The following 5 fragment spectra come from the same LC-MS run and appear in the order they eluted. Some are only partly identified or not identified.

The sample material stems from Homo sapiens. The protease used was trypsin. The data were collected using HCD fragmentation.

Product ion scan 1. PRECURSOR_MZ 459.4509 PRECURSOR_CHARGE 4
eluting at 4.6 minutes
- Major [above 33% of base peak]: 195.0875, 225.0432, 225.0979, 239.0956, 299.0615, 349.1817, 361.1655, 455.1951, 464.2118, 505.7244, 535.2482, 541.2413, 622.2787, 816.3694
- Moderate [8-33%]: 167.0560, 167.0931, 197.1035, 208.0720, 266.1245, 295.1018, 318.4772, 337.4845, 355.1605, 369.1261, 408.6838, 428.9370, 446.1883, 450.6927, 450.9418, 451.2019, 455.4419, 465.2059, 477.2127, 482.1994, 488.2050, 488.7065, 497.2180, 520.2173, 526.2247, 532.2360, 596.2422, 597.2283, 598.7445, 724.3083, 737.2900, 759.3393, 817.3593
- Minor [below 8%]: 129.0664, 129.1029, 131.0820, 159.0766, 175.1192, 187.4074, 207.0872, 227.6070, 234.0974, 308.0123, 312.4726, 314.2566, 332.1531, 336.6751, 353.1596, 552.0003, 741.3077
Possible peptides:
1. SHQEDRAGHGHSADSSR isolated at M+1 (0.70)
2. SHQEDR(+0.98)AGHGHSADSSR (0.10)
3. SHQ(+0.98)EDRAGHGHSADSSR (0.05)
Protein match: Filaggrin (FLG, P20930)
Protein's organism: Homo sapiens
Annotated peaks, assuming the first: 129.0664: internal AG, 131.0820: internal SA-CO, 159.0766: internal SA, 167.0931: internal GH-CO, 175.1192: y(1)+, 195.0875: internal GH, 197.1035: a(2)+, 207.0872: b(2)-H2O+, 225.0979: b(2)+, 266.1245: internal HQ, 318.4772: y(9)+++, 332.1531: y(3)-NH3+, 337.4845: y(10)+++, 349.1817: y(3)+, 353.1596: b(3)+, 361.1655: y(11)+++, 408.6838: y(8)++, 464.2118: y(4)+, 477.2127: y(9)++, 482.1994: b(4)+, 497.2180: y(10)-NH3++, 505.7244: y(10)++, 532.2360: y(11)-H2O++, 535.2482: y(5)+, 541.2413: y(11)++, 597.2283: b(5)+, 622.2787: y(6)+, 759.3393: y(7)+, 816.3694: y(8)+

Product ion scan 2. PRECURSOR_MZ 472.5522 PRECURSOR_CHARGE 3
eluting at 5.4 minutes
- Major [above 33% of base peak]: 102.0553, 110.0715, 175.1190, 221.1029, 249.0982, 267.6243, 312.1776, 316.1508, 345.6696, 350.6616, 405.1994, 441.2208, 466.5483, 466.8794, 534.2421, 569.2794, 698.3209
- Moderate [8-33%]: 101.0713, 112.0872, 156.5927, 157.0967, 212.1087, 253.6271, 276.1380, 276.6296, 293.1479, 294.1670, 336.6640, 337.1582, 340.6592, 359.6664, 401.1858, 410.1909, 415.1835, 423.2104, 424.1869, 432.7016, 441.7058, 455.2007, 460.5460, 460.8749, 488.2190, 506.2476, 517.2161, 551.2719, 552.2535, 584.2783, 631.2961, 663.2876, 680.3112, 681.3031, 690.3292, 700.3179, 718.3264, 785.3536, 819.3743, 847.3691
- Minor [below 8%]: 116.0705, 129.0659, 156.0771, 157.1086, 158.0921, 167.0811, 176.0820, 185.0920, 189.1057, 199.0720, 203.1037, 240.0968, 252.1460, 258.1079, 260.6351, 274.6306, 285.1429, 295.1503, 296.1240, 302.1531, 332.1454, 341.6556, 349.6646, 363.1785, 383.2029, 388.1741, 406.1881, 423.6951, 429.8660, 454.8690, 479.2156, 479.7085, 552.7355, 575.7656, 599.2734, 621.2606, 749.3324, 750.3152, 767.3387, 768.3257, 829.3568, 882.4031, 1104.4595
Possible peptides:
1. (-17.03)-QHREPSEQEHR (0.99)
Formula: C57H86N22O21
Protein match: Smad nuclear-interacting protein 1 (SNIP1, Q8TAD8)
Protein's organism: Homo sapiens
Annotated peaks: 101.0713: imm(Q), 102.0553: imm(E), 110.0715: imm(H), 112.0872: imm(R-NH3), 156.5927: y(2)++, 157.0967: internal PS-CO, 157.1086: y(1)-H2O+, 158.0921: y(1)-NH3+, 167.0811: internal PS-H2O, 175.1190: y(1)+, 185.0920: internal PS, 203.1037: b(3)++, 212.1087: y(3)-H2O++, 221.1029: a(2)+, 240.0968: internal EQ-H2O, 249.0982: b(2)+, 258.1079: internal EQ, 267.6243: b(4)++, 276.1380: y(4)-H2O++, 276.6296: y(4)-NH3++, 285.1429: y(4)++, 294.1670: y(2)-H2O+, 295.1503: y(2)-NH3+, 312.1776: y(2)+, 316.1508: b(5)++, 340.6592: y(5)-H2O++, 349.6646: y(5)++, 350.6616: b(6)-H2O++, 359.6664: b(6)++, 383.2029: internal REP, 388.1741: b(3)-NH3+, 405.1994: b(3)+, 415.1835: b(7)-H2O++, 423.2104: y(3)-H2O+, 424.1869: b(7)++, 432.7016: y(7)-H2O++, 441.2208: y(3)+, 441.7058: y(7)++, 466.5483: precursor-H2O+++, 466.8794: precursor-NH3+++, 479.2156: b(8)-H2O++, 479.7085: b(8)-NH3++, 488.2190: b(8)++, 506.2476: a(4)+, 517.2161: b(4)-NH3+, 534.2421: b(4)+, 551.2719: y(4)-H2O+, 552.2535: y(4)-NH3+, 552.7355: b(9)++, 569.2794: y(4)+, 575.7656: y(9)-NH3++, 584.2783: y(9)++, 631.2961: b(5)+, 680.3112: y(5)-H2O+, 690.3292: a(6)+, 698.3209: y(5)+, 700.3179: b(6)-H2O+, 718.3264: b(6)+, 767.3387: y(6)-H2O+, 768.3257: y(6)-NH3+, 785.3536: y(6)+, 819.3743: a(7)+, 829.3568: b(7)-H2O+, 847.3691: b(7)+, 882.4031: y(7)+

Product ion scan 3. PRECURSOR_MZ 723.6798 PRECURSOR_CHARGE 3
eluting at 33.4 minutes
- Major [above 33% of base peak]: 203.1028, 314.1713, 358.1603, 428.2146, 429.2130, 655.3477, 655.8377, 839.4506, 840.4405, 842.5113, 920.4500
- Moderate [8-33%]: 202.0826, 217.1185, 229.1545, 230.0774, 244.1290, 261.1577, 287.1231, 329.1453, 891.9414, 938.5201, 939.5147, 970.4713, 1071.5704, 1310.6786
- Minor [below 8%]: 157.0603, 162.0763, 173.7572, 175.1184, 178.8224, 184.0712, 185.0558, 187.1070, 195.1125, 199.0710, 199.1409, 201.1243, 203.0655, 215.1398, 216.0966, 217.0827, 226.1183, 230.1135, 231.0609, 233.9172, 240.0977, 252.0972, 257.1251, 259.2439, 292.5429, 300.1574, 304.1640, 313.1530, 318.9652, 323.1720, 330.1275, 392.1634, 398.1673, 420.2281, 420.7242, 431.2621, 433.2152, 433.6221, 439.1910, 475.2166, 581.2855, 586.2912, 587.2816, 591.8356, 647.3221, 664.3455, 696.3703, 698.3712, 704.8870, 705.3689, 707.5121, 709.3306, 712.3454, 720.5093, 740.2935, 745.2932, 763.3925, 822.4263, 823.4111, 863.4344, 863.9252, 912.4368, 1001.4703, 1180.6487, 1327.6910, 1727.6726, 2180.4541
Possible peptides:
1. NDVGGGGSESQELVPRPGGNNK isolated at M+1 (0.75)
2. N(+0.98)DVGGGGSESQELVPRPGGNNK (0.10)
Protein match: Smad nuclear-interacting protein 1 (SNIP1, Q8TAD8)
Protein's organism: Homo sapiens
Annotated peaks, assuming the first: 202.0826: a(2)+, 230.0774: b(2)+, 244.1290: y(2)-NH3+, 261.1577: y(2)+, 329.1453: b(3)+, 420.2281: y(8)++, 586.2912: y(6)+, 698.3712: y(13)++, 822.4263: y(8)-NH3+, 839.4506: y(8)+, 863.4344: y(17)++, 891.9414: y(18)++, 920.4500: y(19)++, 938.5201: y(9)+, 1180.6487: y(11)+

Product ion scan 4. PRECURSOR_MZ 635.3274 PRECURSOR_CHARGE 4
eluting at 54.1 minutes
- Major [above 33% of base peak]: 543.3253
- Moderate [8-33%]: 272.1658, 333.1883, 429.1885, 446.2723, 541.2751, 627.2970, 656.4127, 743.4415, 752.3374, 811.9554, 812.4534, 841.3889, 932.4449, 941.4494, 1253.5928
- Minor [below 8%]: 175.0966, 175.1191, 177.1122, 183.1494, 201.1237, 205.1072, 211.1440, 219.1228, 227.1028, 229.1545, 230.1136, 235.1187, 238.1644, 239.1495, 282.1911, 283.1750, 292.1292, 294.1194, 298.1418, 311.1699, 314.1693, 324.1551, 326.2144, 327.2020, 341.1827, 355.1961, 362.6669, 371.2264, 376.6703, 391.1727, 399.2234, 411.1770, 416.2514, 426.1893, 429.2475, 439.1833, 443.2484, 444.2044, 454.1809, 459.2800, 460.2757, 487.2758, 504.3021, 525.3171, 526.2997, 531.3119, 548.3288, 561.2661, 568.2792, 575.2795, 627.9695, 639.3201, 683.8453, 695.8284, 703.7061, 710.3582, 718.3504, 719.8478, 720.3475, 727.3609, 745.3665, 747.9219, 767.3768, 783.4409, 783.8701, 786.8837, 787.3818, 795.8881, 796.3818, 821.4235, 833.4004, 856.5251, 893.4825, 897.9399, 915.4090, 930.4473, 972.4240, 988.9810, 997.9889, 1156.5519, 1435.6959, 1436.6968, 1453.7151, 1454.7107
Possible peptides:
1. YQHPPEYGAARPAQDISLPLSAR isolated at M+1 (0.90)
Formula: C113H173N33O34
Protein match: Angiomotin (AMOT, Q4VCS5)
Protein's organism: Homo sapiens
Annotated peaks: 175.1191: y(1)+, 183.1494: internal LP-CO, 201.1237: internal IS, 211.1440: internal LP, 227.1028: internal PE, 235.1187: internal HP, 272.1658: y(5)++, 292.1292: b(2)+, 324.1551: internal PPE, 333.1883: y(3)+, 376.6703: b(6)++, 411.1770: b(3)-H2O+, 429.1885: b(3)+, 429.2475: y(4)-NH3+, 446.2723: y(4)+, 525.3171: y(5)-H2O+, 526.2997: y(5)-NH3+, 543.3253: y(5)+, 561.2661: b(15)+++, 627.9695: b(17)+++, 656.4127: y(6)+, 703.7061: y(20)+++, 719.8478: b(13)++, 720.3475: b(13)++ isotope, 743.4415: y(7)+, 747.9219: y(14)++, 752.3374: b(6)+, 783.4409: y(15)++, 783.8701: b(14)++, 811.9554: y(16)++, 812.4534: y(16)++ isotope, 841.3889: b(15)++, 856.5251: y(8)+, 893.4825: y(17)++, 897.9399: b(16)++, 915.4090: b(7)+, 932.4449: b(17)-H2O++, 941.4494: b(17)++, 972.4240: b(8)+, 988.9810: b(18)-H2O++, 997.9889: b(18)++

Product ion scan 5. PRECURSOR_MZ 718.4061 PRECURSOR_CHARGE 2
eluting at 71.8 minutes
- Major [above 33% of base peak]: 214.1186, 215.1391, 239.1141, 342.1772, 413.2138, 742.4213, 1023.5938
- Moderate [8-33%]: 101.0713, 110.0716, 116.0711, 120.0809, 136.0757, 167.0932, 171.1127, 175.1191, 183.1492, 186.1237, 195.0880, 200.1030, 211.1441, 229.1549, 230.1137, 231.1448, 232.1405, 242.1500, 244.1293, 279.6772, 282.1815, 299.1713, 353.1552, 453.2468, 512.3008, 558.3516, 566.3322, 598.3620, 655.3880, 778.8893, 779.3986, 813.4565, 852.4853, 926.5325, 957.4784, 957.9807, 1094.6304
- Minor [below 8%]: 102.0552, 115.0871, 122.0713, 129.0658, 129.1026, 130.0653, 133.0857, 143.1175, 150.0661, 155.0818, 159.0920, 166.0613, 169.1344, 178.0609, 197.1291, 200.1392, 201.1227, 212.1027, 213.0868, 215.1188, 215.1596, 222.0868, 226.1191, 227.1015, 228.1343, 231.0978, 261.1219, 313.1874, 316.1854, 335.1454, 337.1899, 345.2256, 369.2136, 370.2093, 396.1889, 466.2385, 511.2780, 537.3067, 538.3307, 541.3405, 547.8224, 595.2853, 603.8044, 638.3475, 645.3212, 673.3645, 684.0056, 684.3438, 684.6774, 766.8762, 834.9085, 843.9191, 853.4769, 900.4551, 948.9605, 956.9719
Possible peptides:
1. (+43.01)-GLQAPLASGGPVLGR (0.99)
Formula: C62H106N20O19
Protein match: Protein naked cuticle homolog 1 (NKD1, Q969G9)
Protein's organism: Homo sapiens
Annotated peaks: 101.0713: imm(Q), 143.1175: internal LG-CO, 155.0818: internal GP, 169.1344: internal PV-CO, 171.1127: internal LG, 175.1191: y(1)+, 183.1492: internal PL-CO, 186.1237: a(2)+, 197.1291: internal PV, 200.1030: internal QA, 211.1441: internal PL, 212.1027: internal GGP, 214.1186: b(2)+, 232.1405: y(2)+, 242.1500: internal LQ, 282.1815: internal APL, 313.1874: internal LQA, 342.1772: b(3)+, 345.2256: y(3)+, 369.2136: internal PLAS, 396.1889: b(4)-NH3+, 413.2138: b(4)+, 512.3008: y(11)++, 541.3405: y(5)+, 547.8224: y(12)++, 598.3620: y(6)+, 655.3880: y(7)+, 742.4213: y(8)+, 813.4565: y(9)+, 926.5325: y(10)+, 1023.5938: y(11)+, 1094.6304: y(12)+